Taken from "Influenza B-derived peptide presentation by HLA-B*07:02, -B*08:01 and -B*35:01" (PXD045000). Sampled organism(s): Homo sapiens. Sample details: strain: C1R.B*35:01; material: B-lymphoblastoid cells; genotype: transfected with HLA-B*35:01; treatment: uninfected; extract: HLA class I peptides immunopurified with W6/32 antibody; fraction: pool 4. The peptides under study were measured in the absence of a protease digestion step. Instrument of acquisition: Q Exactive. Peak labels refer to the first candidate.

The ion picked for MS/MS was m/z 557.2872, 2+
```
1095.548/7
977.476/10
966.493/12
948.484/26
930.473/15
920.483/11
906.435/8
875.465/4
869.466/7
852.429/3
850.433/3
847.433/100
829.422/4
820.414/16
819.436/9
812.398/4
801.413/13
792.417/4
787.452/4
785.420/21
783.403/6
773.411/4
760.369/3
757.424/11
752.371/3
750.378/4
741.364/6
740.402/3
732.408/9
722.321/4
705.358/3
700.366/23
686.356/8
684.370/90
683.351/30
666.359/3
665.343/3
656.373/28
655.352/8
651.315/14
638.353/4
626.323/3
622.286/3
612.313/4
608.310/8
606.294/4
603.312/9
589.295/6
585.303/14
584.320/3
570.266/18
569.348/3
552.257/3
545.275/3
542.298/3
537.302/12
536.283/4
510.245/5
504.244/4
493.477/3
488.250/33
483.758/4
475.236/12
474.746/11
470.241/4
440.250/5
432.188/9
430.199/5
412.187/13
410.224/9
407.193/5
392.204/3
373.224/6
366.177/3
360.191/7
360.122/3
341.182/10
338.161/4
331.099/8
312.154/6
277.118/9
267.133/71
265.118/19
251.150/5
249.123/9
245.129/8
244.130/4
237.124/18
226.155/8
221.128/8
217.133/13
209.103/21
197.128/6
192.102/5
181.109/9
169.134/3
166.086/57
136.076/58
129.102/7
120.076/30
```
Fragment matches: 166.086: y1 +F; 267.133: y2 +T; 430.199: y3 +Y; 626.323: y5 +PV; 966.493: y8 +PKD; 245.129: b2 +FP; 373.224: b3 +K; 488.250: b4 +D; 585.303: b5 +P; 684.370: b6 +V; 847.433: b7 +Y; 948.484: b8 +T; 474.746: b8^2; 249.123: y2-18; 412.187: y3-18; 608.310: y5-18; 475.236: y8-17^2; 470.241: b4-18; 666.359: b6-18; 829.422: b7-18; 930.473: b8-18; 217.133: a2; 656.373: a6; 819.436: a7; 920.483: a8; 169.134: int(PV-28); 197.128: int(PV); 226.155: int(PK); 237.124: int(YT-28); 244.130: int(KD); 265.118: int(YT); 312.154: int(DPV); 341.182: int(PKD); 360.191: int(PVY); 440.250: int(KDPV); 537.302: int(PKDPV); 700.366: int(PKDPVY); 136.076: imm. Y
Candidates, best first:
  FPKDPVYTF, probability 99%
Mods: none; Molecular formula: C56H76N10O14; Calculated monoisotopic mass: 1112.5542 Da; Error: +5.0 ppm; Explained intensity: 63%; Backbone bonds with an ion: 8 of 8; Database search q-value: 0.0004; Order not fixed by the main ion series: none
Probably co-isolated: HAFVDLHEF, 2+, precursor 557.77. Ions: 209.103: b2; 432.188: y3; 545.275: y4; 570.266: b5; 683.351: b6; 820.414: b7; 906.435: y7; 977.476: y8